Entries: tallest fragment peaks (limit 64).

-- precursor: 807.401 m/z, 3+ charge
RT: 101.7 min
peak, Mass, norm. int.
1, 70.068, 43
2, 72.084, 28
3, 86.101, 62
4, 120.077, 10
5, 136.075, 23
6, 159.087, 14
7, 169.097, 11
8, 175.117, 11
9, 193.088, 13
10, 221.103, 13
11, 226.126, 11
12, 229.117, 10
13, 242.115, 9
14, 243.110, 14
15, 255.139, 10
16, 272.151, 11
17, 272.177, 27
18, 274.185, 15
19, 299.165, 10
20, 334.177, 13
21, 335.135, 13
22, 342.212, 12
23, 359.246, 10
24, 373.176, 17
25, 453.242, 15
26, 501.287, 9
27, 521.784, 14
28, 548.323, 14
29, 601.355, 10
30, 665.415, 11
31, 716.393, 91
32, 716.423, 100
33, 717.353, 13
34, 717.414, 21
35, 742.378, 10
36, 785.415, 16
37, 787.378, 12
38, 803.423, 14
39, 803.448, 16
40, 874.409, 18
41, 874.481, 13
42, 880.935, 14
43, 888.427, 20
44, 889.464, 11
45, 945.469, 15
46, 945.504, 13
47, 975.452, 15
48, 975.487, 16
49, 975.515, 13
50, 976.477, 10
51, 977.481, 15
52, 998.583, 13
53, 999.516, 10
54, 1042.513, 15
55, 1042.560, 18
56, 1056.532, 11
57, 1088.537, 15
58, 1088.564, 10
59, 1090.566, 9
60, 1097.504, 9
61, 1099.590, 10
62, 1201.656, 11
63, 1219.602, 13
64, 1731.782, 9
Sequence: GYNPINQIVGYLLSGDPAYIPR
Reliability: 70%
Competing matches: GYNPINQIVGYLISGDPAYIPR, 30%
The I/L forms fit the peaks equally well.
Neutral mass: 2419.181 Da
Ion assignments under the best match:
y1: 175.12
y2: 272.18
y4: 548.32
y6: 716.42
y8: 888.43
y9: 975.49
y10: 1088.56
y11: 1201.66
y11^2: 601.36
b3: 335.14
b7: 787.38
b9: 999.52
b10: 1056.53
b11: 1219.60
y2-NH3: 255.14
internal GYL: 334.18
internal LSGD: 373.18
internal PINQ: 453.24
Imm-P: 70.07
Imm-Y: 136.08
y9 13C: 976.48

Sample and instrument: The sample: organism: Lactobacillus reuteri; strain: ATCC 23272; material: cell pellet; time: 60 h growth; medium: MRS broth, anaerobic. Protein cleavage by trypsin. Acquisition instrument: TripleTOF 5600.